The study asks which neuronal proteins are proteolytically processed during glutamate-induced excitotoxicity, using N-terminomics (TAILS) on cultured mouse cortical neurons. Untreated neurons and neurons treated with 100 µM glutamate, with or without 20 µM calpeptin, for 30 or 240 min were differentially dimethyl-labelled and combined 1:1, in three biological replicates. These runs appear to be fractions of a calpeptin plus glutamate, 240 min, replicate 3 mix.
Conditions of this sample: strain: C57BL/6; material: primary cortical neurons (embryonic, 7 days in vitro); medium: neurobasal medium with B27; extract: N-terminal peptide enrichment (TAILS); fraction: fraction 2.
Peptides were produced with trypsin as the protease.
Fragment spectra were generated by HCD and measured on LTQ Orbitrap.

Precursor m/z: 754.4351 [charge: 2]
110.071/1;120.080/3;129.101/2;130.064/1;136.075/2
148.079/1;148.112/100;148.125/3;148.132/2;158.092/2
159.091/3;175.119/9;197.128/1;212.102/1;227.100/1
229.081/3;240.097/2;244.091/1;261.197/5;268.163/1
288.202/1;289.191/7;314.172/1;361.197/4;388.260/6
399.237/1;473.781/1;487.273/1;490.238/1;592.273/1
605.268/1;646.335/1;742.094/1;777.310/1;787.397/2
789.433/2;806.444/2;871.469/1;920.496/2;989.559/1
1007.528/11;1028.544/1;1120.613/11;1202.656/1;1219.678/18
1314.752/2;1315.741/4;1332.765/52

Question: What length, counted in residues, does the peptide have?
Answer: It has 12 residues.

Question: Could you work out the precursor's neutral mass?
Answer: (m/z − 1.00728) × 2 = 1506.856 Da.

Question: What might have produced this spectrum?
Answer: (me2)-FIVLSNNYLQIR
Confidence: 0.90

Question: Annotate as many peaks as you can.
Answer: imm F = 120.08, imm Y = 136.08, a1 = 148.11, y1-17 = 158.09, y1 = 175.12, a2 = 261.20, y2 = 288.20, b2 = 289.19, b3 = 388.26, y3-17 = 399.24, y6-17 = 789.43, y7 = 920.50, y8 = 1007.53, y9 = 1120.61, b10-18 = 1202.66, y10 = 1219.68, y11-18 = 1314.75, b11-18 = 1315.74, y11 = 1332.77

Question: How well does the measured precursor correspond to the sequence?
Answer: The error is -0.1 ppm relative to the theoretical m/z of 754.4352.